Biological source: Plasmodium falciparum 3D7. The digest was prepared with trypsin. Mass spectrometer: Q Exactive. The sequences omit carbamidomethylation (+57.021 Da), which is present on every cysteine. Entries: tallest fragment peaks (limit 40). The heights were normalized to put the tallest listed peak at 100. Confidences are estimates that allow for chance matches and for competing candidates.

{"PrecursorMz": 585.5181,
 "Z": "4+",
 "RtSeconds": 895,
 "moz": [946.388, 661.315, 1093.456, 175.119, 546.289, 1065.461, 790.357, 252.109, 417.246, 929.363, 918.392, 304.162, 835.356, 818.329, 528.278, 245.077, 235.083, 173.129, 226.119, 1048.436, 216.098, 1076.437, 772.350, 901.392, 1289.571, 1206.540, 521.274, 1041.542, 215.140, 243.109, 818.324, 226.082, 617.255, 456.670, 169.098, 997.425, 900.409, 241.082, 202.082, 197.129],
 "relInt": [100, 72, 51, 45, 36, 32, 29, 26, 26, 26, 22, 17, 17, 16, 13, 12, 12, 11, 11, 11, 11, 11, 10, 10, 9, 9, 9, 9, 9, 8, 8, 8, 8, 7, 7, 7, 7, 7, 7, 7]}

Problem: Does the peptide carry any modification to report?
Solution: No, nothing to report.

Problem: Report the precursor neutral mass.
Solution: The calculation (m/z − 1.00728) × 4 returns 2338.043 Da.

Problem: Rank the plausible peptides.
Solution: {"NHNNHSNQFITNQEDELER": 0.99}

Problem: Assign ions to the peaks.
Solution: b8 946.39, y5 661.32, b9 1093.46, y1 175.12, y4 546.29, a9 1065.46, y6 790.36, b2 252.11, y3 417.25, b8-NH3 929.36, a8 918.39, y2 304.16, b7 818.33, y4-H2O 528.28, int(ED) 245.08, b2-NH3 235.08, int(TN) 216.10, b9-NH3 1076.44, y6-H2O 772.35, y7-NH3 901.39, b11-H2O 1289.57, b10 1206.54, int(IT) 215.14, int(NQ) 243.11, b5 617.26, y7-H2O 900.41, int(SN) 202.08, int(IT-H2O) 197.13